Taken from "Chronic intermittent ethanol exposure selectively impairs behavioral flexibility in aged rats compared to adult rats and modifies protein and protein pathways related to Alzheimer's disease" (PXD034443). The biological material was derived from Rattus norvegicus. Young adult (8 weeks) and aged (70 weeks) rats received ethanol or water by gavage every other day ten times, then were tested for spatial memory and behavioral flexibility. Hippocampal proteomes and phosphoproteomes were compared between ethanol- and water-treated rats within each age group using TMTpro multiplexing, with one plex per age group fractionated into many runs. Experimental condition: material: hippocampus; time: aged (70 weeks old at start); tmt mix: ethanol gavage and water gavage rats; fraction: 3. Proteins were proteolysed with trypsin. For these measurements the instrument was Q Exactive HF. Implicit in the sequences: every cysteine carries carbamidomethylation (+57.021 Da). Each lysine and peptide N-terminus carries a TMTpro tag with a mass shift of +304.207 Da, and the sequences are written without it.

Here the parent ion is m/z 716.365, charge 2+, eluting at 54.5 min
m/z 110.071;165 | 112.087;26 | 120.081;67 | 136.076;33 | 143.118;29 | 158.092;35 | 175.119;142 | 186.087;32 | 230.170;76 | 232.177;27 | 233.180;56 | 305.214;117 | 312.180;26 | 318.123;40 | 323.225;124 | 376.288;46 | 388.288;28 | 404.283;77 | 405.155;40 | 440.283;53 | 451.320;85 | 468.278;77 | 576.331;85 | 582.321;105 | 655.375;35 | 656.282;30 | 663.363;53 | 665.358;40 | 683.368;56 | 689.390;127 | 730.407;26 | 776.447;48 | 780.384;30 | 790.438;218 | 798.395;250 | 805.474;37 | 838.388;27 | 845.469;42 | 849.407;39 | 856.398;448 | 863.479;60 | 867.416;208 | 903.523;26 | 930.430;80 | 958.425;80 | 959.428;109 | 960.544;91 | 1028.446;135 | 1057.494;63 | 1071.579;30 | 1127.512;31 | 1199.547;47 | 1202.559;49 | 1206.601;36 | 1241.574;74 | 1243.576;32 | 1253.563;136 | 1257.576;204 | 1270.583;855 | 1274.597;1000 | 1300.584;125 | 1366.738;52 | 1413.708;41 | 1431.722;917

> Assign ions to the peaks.
112.087 -> imm. R-NH3 | 120.081 -> imm. F | 158.092 -> y1-NH3 | 175.119 -> y1 | 305.214 -> cleaved tag | 318.123 -> y2-NH3 | 376.288 -> a1 | 404.283 -> b1 | 405.155 -> y3-NH3 | 576.331 -> b3 | 656.282 -> y5 | 663.363 -> b4 | 776.447 -> b5 | 838.388 -> y7-H2O | 845.469 -> b6-H2O | 856.398 -> y7 | 863.479 -> b6 | 1028.446 -> y9 | 1431.722 -> precursor

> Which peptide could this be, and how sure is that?
1. VGDSLSFSCR 99%

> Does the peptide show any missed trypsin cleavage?
No, none.